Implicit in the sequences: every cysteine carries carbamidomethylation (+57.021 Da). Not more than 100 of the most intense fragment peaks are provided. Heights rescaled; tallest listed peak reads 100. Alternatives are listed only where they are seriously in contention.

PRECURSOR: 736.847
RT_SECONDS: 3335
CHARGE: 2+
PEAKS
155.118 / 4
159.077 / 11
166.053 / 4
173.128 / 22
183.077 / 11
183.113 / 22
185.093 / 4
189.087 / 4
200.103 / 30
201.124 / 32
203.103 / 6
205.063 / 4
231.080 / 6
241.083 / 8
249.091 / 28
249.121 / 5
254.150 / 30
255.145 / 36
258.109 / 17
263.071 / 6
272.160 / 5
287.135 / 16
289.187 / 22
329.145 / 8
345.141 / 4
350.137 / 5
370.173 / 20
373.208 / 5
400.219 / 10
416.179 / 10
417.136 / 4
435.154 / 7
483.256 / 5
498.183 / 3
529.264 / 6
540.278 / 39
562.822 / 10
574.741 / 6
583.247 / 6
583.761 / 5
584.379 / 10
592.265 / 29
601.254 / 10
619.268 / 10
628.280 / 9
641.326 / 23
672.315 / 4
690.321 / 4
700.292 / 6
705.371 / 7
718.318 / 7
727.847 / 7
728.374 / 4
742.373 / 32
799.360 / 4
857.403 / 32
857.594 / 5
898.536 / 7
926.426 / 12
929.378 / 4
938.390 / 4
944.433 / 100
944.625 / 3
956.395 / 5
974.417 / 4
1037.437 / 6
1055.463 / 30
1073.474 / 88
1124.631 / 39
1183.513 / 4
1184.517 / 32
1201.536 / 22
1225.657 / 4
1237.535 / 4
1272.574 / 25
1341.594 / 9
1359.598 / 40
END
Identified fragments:
159.08  internal SA
173.13  a2
183.11  b2-H2O
185.09  internal TT-H2O
200.10  internal AQ
201.12  b2
203.10  internal TT
254.15  b3-H2O
255.15  y2
258.11  internal QE
272.16  b3
287.14  internal SAQ
329.15  internal AQE
345.14  internal QES
370.17  y3
373.21  internal TTGL
400.22  b4
416.18  internal SAQE
483.26  y4
529.26  b5
540.28  y5
592.27  y11-H2O++
628.28  y12-NH3++
641.33  y6
727.85  p-H2O++
742.37  y7
857.40  y8
926.43  y9-H2O
944.43  y9
1055.46  y10-H2O
1073.47  y10
1184.52  y11-NH3
1201.54  y11
1272.57  y12
1341.59  y13-H2O
1359.60  y13
What it could be:
* ISAQESDTTGLDHV (secure, 99%)
Mods: none | Elemental formula: C60H97N17O26 | Explained intensity: 73% | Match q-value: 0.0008 | Taxon: Ramazzottius varieornatus | Neutral mass: 1471.679 Da | Cleavage: one end was not made by the enzyme | Order not shown by the fragments: H13-V14

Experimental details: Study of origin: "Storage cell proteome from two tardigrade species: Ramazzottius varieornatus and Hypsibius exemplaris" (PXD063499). Species listed for the study: Ramazzottius varieornatus and Hypsibius exemplaris. Sample conditions: material: storage cells; treatment: starved 48 h. The digest was prepared with trypsin. MS instrument: Orbitrap Exploris 480 | fragmentation: HCD.